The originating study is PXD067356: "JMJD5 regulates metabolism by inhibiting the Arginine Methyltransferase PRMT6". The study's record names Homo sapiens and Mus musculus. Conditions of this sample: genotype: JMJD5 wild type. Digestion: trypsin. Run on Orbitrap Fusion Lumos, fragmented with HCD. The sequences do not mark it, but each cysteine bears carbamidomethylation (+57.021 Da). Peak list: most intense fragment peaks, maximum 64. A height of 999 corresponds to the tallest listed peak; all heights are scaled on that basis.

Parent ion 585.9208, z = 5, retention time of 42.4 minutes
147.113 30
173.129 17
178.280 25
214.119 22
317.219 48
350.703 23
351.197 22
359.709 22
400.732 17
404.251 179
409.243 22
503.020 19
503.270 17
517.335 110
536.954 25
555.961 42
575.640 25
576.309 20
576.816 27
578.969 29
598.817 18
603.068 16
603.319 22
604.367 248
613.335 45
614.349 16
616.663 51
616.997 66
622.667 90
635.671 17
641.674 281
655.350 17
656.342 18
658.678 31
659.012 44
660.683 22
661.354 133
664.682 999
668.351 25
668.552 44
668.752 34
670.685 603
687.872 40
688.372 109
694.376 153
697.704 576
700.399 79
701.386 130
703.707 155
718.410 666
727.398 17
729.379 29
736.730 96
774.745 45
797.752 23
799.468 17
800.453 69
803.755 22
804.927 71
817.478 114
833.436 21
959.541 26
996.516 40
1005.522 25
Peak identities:
| m/z | ion |
|---|---|
| 718.410 | y7 |
| 670.685 | b20³⁺ |
| 641.674 | b19³⁺ |
| 604.367 | y6 |
| 404.251 | y4 |
| 703.707 | b21³⁺ |
| 701.386 | y7-NH3 |
| 817.478 | y8 |
| 517.335 | y5 |
| 736.730 | b22³⁺ |
| 622.667 | b18³⁺ |
| 700.399 | y7-H2O |
| 804.927 | b15²⁺ |
| 800.453 | y8-NH3 |
| 317.219 | y3 |
| 774.745 | b23³⁺ |
| 555.961 | b16³⁺ |
| 687.872 | b13²⁺ |
| 996.516 | b20-H2O²⁺ |
| 147.113 | y1 |
| 536.954 | b15³⁺ |
| 1005.522 | b20²⁺ |
| 350.703 | y7-H2O²⁺ |
| 803.755 | b24³⁺ |
| 409.243 | y8²⁺ |
| 214.119 | internal-VN |
| 359.709 | y7²⁺ |
| 351.197 | y7-NH3²⁺ |
| 833.436 | b16²⁺ |
| 656.342 | b6-H2O |
| 400.732 | y8-NH3²⁺ |
| 727.398 | b14-H2O²⁺ |
| 799.468 | y8-H2O |
Putative peptide: ERSTSLSALVRSSPHGSLGSVVNSLSGLK [0.90]
Molecular formula: C123H213N39O43
Theoretical neutral mass: 2924.5679 Da
Share of listed intensity explained: 56%
Backbone bonds with an ion: 13 of 28
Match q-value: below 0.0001
Protein match: DENN domain-containing protein 4C (DENND4C, Q5VZ89)
Location: 1321-1349
Residues whose order the peaks leave open: E1-S13, P14-H15, S17-L18, G27-L28